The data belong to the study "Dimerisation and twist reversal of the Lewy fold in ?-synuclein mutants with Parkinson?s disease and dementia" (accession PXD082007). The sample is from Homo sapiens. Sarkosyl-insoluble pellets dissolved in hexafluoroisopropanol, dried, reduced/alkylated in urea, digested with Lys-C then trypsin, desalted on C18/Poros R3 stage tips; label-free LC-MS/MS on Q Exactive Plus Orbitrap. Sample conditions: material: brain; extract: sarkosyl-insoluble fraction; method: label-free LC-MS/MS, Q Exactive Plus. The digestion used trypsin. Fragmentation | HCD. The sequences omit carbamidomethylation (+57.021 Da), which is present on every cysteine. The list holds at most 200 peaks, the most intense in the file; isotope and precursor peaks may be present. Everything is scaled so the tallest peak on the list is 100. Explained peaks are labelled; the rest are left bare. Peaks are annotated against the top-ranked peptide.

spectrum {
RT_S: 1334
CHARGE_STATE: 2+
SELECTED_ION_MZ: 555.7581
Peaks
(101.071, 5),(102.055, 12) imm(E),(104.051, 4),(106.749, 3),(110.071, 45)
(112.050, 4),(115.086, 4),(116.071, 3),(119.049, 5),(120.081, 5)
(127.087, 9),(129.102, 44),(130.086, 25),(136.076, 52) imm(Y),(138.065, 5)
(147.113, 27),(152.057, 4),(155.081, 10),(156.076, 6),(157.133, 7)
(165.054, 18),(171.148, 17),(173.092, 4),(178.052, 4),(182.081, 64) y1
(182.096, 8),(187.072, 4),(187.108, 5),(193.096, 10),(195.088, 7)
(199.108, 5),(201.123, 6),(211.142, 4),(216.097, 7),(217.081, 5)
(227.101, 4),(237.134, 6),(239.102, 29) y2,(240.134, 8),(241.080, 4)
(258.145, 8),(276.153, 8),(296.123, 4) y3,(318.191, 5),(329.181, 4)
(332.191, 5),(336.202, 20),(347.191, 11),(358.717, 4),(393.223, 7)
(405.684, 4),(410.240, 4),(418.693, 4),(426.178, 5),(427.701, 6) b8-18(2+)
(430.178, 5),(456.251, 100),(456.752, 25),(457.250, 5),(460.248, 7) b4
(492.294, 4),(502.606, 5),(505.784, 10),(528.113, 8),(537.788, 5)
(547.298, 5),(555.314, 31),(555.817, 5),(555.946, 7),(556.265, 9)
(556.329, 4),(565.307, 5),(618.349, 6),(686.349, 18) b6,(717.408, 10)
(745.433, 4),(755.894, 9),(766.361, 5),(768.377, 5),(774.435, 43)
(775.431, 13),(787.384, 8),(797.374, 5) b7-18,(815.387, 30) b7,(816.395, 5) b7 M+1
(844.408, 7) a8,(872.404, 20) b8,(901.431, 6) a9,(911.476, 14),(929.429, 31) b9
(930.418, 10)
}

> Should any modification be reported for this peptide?
The answer is no.

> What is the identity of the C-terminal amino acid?
Tyrosine, written Y.

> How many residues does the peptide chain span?
Number of residues: 10.

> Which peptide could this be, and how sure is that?
TTRTPEEGGY
Conf.: 99%